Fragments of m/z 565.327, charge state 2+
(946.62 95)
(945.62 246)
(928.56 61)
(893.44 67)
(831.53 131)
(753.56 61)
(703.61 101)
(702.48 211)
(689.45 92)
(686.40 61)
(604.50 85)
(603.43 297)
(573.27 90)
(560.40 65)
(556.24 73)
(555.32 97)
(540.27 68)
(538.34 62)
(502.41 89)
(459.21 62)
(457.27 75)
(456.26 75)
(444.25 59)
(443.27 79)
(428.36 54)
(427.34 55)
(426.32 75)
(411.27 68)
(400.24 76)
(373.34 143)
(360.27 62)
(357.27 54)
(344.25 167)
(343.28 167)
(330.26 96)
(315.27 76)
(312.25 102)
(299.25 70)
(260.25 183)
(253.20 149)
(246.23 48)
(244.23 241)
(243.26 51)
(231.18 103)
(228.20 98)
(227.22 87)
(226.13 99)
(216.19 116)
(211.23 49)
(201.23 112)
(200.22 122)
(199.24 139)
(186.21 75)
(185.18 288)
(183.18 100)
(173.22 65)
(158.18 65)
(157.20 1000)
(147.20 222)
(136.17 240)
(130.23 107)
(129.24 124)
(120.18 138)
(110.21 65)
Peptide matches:
#1 ALNEVTEIIK	secure
PTMs: none
Chemical formula: C50H88N12O17
Calculated monoisotopic mass: 1128.6390 Da
Explained intensity: 46%
Bond coverage: 8 of 9
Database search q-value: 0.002
Protein's organism: Apis mellifera
Order not shown by the fragments: A1-L2
Interpreted peaks:
129.24  y1-H2O
147.20  y1
157.20  a2
185.18  b2
243.26  y2-NH3
260.25  y2
299.25  b3
373.34  y3
400.24  a4
411.27  b4-NH3
502.41  y4
603.43  y5
604.50  y5 M+1
702.48  y6
703.61  y6 M+1
831.53  y7
928.56  y8-NH3
945.62  y8
946.62  y8 M+1

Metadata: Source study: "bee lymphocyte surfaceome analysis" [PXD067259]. Taxonomy: Apis mellifera. Conditions of this sample: material: hemocytes; extract: cell-surface tryptic shaving peptides. The peptides result from digestion with trypsin. Acquired on Orbitrap Exploris 240 with HCD. The fragment scans are low resolution (about ±0.5 m/z).